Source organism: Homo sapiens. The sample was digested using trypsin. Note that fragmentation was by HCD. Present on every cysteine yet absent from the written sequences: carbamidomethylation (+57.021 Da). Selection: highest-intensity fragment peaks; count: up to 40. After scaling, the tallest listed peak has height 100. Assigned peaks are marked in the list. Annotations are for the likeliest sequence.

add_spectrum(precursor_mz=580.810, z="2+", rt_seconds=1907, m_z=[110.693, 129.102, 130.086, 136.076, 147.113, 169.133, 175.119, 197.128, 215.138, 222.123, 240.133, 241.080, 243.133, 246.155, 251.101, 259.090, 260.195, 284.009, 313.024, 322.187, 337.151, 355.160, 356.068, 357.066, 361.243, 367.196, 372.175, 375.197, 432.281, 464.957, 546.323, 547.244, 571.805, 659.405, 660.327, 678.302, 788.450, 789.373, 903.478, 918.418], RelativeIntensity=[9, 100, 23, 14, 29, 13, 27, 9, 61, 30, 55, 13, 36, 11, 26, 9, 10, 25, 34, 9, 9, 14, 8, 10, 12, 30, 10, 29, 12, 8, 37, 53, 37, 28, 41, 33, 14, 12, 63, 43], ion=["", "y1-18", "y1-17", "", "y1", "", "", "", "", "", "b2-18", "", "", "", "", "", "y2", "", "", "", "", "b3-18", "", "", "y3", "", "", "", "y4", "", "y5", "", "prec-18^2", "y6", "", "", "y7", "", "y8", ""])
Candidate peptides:
1) EKDELNATLK: 99%
Modified residues: none | Molecular formula: C49H85N13O19 | Calculated monoisotopic mass: 1159.6085 Da | Share of listed intensity explained: 42% | Backbone bonds with an ion: 8 of 9 | Protein match: Centrosomal protein of 89 kDa (CEP89, Q96ST8) | Protein's organism: Homo sapiens | Measured neutral mass: 1159.605 Da